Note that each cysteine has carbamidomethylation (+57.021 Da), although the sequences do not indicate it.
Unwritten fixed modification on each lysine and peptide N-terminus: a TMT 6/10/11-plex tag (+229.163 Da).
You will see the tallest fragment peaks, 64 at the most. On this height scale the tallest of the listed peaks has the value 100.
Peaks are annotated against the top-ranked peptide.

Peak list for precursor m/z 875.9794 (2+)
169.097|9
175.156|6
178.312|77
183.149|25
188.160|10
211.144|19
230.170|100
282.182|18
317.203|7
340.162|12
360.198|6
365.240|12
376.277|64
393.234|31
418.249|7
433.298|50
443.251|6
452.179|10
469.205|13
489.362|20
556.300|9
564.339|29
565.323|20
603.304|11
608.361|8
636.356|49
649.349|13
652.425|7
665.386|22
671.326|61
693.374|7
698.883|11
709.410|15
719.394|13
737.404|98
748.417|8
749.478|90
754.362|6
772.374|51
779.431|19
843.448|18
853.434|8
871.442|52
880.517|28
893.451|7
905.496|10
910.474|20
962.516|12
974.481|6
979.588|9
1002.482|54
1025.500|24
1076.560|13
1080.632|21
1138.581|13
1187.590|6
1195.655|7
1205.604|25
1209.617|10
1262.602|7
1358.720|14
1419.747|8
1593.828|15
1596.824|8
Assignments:
376.277 y1
489.362 y2
652.425 y3
749.478 y4
880.517 y5
979.588 y6
1080.632 y7
1195.655 y8
1358.720 y9
393.234 b1
556.300 b2
671.326 b3
772.374 b4
871.442 b5
1002.482 b6
1262.602 b8
754.362 b4-H2O
853.434 b5-H2O
365.240 a1
843.448 a5
230.170 whole tag
Rank 1: YYDTVMPYLK
Posterior probability: 99%
Theoretical neutral mass: 1749.9417 Da | Explained intensity: 46% | Cleavages seen: 9 of 9 | Measured neutral mass: 1749.944 Da
Further peaks fit a co-eluting peptide: STFATPAGNEPLALDMNTMGK/3 at m/z 875.46, with b2 418.249, y2 433.298, y3 564.339, b3 565.323, b4 636.356, y4 665.386, b5 737.404, y5 779.431, b7 905.496, y6 910.474, b8 962.516, y7 1025.500, b9 1076.560, y8 1138.581, b10 1205.604, y9 1209.617

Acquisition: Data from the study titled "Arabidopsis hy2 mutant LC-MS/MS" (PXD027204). The sample was sourced from Arabidopsis thaliana. Sample conditions: strain: Col-4; material: seedlings; genotype: wild type; medium: half-strength Murashige and Skoog, 1% sucrose, agar; fraction: 5. The enzyme used for digestion was trypsin. How were the spectra acquired? On Orbitrap Fusion Lumos, using HCD.